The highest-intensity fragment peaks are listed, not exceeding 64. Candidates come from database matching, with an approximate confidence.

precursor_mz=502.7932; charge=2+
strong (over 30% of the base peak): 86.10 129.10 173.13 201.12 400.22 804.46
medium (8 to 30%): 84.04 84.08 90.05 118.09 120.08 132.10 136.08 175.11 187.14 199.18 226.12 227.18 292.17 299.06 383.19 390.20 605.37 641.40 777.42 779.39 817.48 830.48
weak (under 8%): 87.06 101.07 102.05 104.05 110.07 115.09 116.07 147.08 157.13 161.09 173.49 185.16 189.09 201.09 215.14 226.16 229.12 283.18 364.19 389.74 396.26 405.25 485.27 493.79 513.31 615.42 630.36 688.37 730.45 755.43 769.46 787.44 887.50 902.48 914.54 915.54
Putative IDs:
  SLYKIPQGV 99%
PTMs: none
Matched intensity: 61%
Bond coverage: 6 of 8
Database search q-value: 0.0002
Residues the ladder does not order: S1-L2, P6-Q7
Fragment annotation: Q-17 immonium (84.04), K-17 immonium (84.08), L/I immonium (86.10), Q immonium (101.07), y1 (118.09), Y immonium (136.08), a2 (173.13), y2 (175.11), b2 (201.12), int PQ (226.12), int YK (292.17), b3 (364.19), y4-17 (383.19), y4 (400.22), int LYK (405.25), parent-18^2 (493.79), y5 (513.31), b5 (605.37), y6 (641.40), y7-17 (787.44), y7 (804.46), b7 (830.48), b8 (887.50)

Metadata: The material is from Homo sapiens. The sample: run type: fraction series; strain: SK-N-MC expressing HLA-A*02:01; material: cells; health: Ewing sarcoma; treatment: interferon gamma; dose: 100 IU/mL; time: 24 h; extract: HLA class I peptides (bb7.2 immunoprecipitation); fraction: 9. Digestion enzyme: none used. Acquisition details: instrument Orbitrap Fusion, fragmentation HCD.